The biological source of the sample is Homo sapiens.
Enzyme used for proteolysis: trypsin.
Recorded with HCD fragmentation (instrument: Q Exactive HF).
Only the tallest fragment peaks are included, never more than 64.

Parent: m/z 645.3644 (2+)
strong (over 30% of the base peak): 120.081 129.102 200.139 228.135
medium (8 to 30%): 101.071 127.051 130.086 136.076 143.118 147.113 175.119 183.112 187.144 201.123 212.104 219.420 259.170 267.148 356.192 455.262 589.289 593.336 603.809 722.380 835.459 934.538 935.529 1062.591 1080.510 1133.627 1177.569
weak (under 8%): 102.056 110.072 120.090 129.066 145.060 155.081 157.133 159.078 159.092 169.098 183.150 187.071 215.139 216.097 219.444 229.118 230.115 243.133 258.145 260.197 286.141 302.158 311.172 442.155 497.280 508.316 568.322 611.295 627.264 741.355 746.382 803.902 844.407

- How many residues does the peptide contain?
  Its length is 11 residues.

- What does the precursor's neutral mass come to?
  The m/z less the proton mass (1.00728), all multiplied by 2, is 1288.714 Da.

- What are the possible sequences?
  (+57.02)-VAQVLEGFITR
Certainty: high, 85%

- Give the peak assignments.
  175.119 = y1+, 593.336 = y5+, 722.380 = y6+, 835.459 = y7+, 934.538 = y8+, 1062.591 = y9+, 1133.627 = y10+, 228.135 = b2+, 356.192 = b3+, 455.262 = b4+, 129.102 = a1+, 200.139 = a2+, 159.078 = internal-EG-CO, 187.071 = internal-EG, 187.144 = internal-IT-CO, 215.139 = internal-IT, 243.133 = internal-LE, 101.071 = Imm-Q, 102.056 = Imm-E, 120.081 = Imm-F

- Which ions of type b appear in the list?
  b2, b3 and b4.